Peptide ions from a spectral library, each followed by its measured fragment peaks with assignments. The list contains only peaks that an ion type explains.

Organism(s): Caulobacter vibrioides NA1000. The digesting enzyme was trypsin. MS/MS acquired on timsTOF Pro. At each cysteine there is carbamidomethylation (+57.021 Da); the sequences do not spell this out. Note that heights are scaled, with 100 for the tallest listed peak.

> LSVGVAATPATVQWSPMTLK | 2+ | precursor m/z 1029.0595
299.171 / 15 = internal GVAA
357.216 / 13 = b4
400.217 / 21 = internal ATVQ
428.287 / 26 = a5
438.273 / 13 = b5-H2O
456.277 / 23 = b5
509.309 / 35 = b6-H2O
527.322 / 70 = b6
580.347 / 50 = b7-H2O
589.336 / 45 = y5
598.354 / 57 = b7
671.405 / 31 = a8
676.369 / 45 = y6
681.395 / 83 = b8-H2O
699.404 / 100 = b8
862.443 / 20 = y7
870.960 / 12 = y17-NH3²⁺
973.490 / 11 = y8-NH3
990.500 / 40 = y8
1049.596 / 12 = b12-H2O
1089.571 / 34 = y9
1190.621 / 21 = y10
1358.710 / 37 = y12
1601.826 / 29 = y15
1757.918 / 29 = y17
Est. probability: 99%

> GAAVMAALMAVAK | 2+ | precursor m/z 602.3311
231.118 / 6 = internal VM
388.257 / 26 = y4
502.786 / 5 = y10²⁺
519.296 / 36 = y5
544.288 / 4 = a7
554.271 / 10 = b7-H2O
572.292 / 4 = b7
593.827 / 5 = parent-NH3²⁺
632.379 / 56 = y6
703.415 / 44 = y7
774.453 / 100 = y8
905.495 / 90 = y9
Est. probability: 99%